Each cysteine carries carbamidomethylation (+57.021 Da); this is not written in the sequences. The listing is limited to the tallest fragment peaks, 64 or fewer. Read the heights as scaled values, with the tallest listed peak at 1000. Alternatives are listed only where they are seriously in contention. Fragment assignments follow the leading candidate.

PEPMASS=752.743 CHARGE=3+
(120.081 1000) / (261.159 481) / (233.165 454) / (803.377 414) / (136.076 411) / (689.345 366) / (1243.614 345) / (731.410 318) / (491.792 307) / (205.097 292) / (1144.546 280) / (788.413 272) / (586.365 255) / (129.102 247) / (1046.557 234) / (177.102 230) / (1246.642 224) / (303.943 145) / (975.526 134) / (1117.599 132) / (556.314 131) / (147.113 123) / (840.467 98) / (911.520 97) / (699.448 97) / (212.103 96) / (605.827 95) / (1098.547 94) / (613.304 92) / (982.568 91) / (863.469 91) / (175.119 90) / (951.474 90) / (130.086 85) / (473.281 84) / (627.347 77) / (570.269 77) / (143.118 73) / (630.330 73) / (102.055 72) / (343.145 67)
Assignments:
mz,ion
175.119,y1 +R
473.281,y4 +ANL
586.365,y5 +L
699.448,y6 +L
975.526,y8 +EM[Oxidation]
1046.557,y9 +A
1117.599,y10 +A
1246.642,y11 +E
613.304,b6
840.467,b8 +KV
605.827,b12++
982.568,y9-CH4SO
731.410,parent-CH4SO+++
102.055,imm E
Best hit: RGVNADKVGIEAAEM[Oxidation]LLANLR (near certain)
PTMs: oxidation on M15
Elemental formula: C95H166N30O31S
Matched intensity: 24%
Bonds covered: 10 of 20
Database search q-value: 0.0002
Taxon: Mus musculus
Neutral mass: 2255.207 Da
Order taken from the database: R1-D6, K7-V8, G9-I10, E14-M15, A18-L20

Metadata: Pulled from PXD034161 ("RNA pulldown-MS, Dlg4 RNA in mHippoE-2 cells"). Sample species: Mus musculus. The sample: strain: mHippoE-2; material: hippocampal cell line lysate; extract: RNA pulldown, streptavidin-agarose, biotin elution. Peptides were generated by digestion with trypsin. Instrument used: Q Exactive HF.